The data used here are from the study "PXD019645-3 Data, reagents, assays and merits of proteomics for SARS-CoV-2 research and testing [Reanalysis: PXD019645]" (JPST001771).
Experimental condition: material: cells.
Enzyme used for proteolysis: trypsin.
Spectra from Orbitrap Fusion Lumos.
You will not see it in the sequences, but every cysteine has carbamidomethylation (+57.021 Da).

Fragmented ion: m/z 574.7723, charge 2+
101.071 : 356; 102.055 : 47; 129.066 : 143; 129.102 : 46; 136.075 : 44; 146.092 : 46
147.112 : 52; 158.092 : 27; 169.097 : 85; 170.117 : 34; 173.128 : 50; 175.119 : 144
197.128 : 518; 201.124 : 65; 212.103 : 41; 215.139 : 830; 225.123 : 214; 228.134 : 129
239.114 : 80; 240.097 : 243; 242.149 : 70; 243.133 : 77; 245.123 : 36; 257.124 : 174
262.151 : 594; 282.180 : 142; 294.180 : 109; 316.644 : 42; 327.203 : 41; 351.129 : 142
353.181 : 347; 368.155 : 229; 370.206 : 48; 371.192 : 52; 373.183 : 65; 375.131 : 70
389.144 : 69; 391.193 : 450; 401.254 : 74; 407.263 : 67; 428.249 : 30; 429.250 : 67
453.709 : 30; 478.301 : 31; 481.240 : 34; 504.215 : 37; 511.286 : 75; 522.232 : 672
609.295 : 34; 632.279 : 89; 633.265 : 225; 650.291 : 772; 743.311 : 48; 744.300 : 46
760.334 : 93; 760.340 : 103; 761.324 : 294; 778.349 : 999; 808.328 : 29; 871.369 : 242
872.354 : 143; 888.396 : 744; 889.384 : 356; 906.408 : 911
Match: EIQQQMESR, almost certain, 99%
Modified residues: none | Chemical formula: C45H77N15O18S | Error: +0.8 ppm | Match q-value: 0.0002 | Observed mass: 1147.530 Da | Stretches of unproven order: E1-I2
Peak assignments:
101.071 : 356 = Q immonium; 102.055 : 47 = a1; 129.066 : 143 = ?; 129.102 : 46 = ?; 136.075 : 44 = ?; 146.092 : 46 = ?
147.112 : 52 = ?; 158.092 : 27 = y1-NH3; 169.097 : 85 = ?; 170.117 : 34 = ?; 173.128 : 50 = ?; 175.119 : 144 = y1
197.128 : 518 = ?; 201.124 : 65 = ?; 212.103 : 41 = ?; 215.139 : 830 = a2; 225.123 : 214 = b2-H2O; 228.134 : 129 = ?
239.114 : 80 = ?; 240.097 : 243 = ?; 242.149 : 70 = int(IQ); 243.133 : 77 = b2; 245.123 : 36 = y2-NH3; 257.124 : 174 = int(QQ)
262.151 : 594 = y2; 282.180 : 142 = ?; 294.180 : 109 = ?; 316.644 : 42 = y5-H2O++; 327.203 : 41 = ?; 351.129 : 142 = ?
353.181 : 347 = b3-H2O; 368.155 : 229 = ?; 370.206 : 48 = int(IQQ); 371.192 : 52 = b3; 373.183 : 65 = y3-H2O; 375.131 : 70 = ?
389.144 : 69 = ?; 391.193 : 450 = y3; 401.254 : 74 = ?; 407.263 : 67 = ?; 428.249 : 30 = ?; 429.250 : 67 = ?
453.709 : 30 = y7++; 478.301 : 31 = ?; 481.240 : 34 = b4-H2O; 504.215 : 37 = ?; 511.286 : 75 = ?; 522.232 : 672 = y4
609.295 : 34 = b5-H2O; 632.279 : 89 = y5-H2O; 633.265 : 225 = y5-NH3; 650.291 : 772 = y5; 743.311 : 48 = ?; 744.300 : 46 = ?
760.334 : 93 = ?; 760.340 : 103 = y6-H2O; 761.324 : 294 = y6-NH3; 778.349 : 999 = y6; 808.328 : 29 = ?; 871.369 : 242 = ?
872.354 : 143 = ?; 888.396 : 744 = y7-H2O; 889.384 : 356 = y7-NH3; 906.408 : 911 = y7